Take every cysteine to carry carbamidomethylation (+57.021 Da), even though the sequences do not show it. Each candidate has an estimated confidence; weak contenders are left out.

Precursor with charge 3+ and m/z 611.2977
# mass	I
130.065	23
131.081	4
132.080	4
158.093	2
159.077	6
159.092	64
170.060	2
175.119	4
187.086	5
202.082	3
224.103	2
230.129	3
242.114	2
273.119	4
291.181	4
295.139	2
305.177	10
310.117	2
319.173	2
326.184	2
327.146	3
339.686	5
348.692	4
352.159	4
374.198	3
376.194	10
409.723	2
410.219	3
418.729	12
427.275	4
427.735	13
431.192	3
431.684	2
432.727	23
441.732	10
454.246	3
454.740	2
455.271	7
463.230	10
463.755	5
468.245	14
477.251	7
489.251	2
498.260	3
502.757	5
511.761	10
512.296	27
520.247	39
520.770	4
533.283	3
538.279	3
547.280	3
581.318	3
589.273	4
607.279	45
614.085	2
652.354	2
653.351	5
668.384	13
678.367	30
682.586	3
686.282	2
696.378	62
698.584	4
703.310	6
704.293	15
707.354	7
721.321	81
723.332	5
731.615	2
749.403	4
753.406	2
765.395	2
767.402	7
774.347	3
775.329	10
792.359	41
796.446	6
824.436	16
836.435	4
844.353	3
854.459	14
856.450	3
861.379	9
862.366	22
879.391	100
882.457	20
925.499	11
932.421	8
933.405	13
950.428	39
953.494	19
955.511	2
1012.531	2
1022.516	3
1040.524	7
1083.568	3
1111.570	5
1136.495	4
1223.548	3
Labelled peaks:
879.391  y10+
721.321  y8+
159.092  Imm-W
696.378  b8+
607.279  y7+
792.359  y9+
950.428  y11+
520.247  y6+
678.367  b8-H2O+
512.296  b6+
432.727  b9-H2O++
862.366  y10-NH3+
882.457  b9+
953.494  b10+
704.293  y8-NH3+
854.459  a9+
468.245  b10-H2O++
933.405  y11-NH3+
668.384  a8+
925.499  a10+
511.761  b11-H2O++
376.194  y4+
441.732  b9++
775.329  y9-NH3+
463.230  y5+
305.177  b7++
861.379  y10-H2O+
932.421  y11-H2O+
1040.524  b11+
477.251  b10++
455.271  b5+
703.310  y8-H2O+
159.077  internal AS
1111.570  b12+
339.686  b8-H2O++
348.692  b8++
175.119  y1+
520.770  b11++
352.159  y8-H2O++
589.273  y7-H2O+
427.275  a5+
131.081  internal AS-CO
273.119  internal SAN
431.192  y10-H2O++
1223.548  y13+
774.347  y9-H2O+
1022.516  b11-H2O+
202.082  internal NS
547.280  b12-H2O++
1083.568  a12+
158.093  y1-NH3+
1012.531  a11+
242.114  internal GPS
319.173  y3+
295.139  y7-H2O++
224.103  internal GPS-H2O
431.684  y10-NH3++
Call: GR(me)GGLGPSWASANSGSGGSR
Match confidence: confident, 99%
Modified residues: methylation on R2
Formula: C74H118N28O27
Calculated mass: 1830.8721 Da
Mass error: -0.5 ppm
Stretches of unproven order: G1-L5, G18-S19

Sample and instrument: Organism: Homo sapiens. The sample was digested using trypsin. Fragmentation = HCD.